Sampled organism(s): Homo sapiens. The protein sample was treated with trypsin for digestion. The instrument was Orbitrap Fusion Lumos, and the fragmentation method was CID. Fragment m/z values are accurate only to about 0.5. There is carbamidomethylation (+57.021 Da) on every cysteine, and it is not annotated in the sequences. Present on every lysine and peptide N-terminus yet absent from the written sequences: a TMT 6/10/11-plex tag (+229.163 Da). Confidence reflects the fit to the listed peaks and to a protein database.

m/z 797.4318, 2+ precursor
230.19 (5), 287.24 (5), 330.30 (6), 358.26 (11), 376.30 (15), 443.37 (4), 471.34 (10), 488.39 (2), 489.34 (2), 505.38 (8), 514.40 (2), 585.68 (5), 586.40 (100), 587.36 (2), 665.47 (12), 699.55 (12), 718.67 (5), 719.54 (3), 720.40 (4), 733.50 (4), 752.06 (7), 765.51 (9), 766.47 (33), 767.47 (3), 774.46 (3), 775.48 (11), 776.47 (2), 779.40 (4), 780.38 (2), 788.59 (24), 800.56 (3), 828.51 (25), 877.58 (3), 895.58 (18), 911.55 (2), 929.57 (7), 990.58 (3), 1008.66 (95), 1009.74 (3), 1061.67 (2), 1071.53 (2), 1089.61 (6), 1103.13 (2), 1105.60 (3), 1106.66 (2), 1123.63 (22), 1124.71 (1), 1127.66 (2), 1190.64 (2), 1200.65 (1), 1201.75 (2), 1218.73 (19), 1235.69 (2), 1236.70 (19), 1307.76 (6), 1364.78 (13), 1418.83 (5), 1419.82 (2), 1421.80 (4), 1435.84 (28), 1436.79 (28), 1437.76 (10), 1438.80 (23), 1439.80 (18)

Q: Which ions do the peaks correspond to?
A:
376.30	y1 +K
505.38	y2 +E
665.47	y3 +C
766.47	y4 +T
895.58	y5 +E
1008.66	y6 +L
1123.63	y7 +D
1236.70	y8 +L
1307.76	y9 +A
287.24	b1 +G
358.26	b2 +A
471.34	b3 +L
586.40	b4 +D
699.55	b5 +L
828.51	b6 +E
929.57	b7 +T
1089.61	b8 +C
488.39	y2-NH3
877.58	y5-H2O
990.58	y6-H2O
1105.60	y7-H2O
911.55	b7-H2O
1200.65	b9-H2O
330.30	a2
443.37	a3
800.56	a6
1218.73	b9 or y8-H2O
788.59	precursor-H2O 2+
587.36	b4 13C
767.47	y4 13C
1009.74	y6 13C
1124.71	y7 13C

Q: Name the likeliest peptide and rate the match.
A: GALDLETCEK
Estimated probability: 99%

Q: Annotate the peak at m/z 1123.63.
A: Ion: y7. m/z: 1123.63. Corresponds to the last 7 residues (DLETCEK), charge 1+.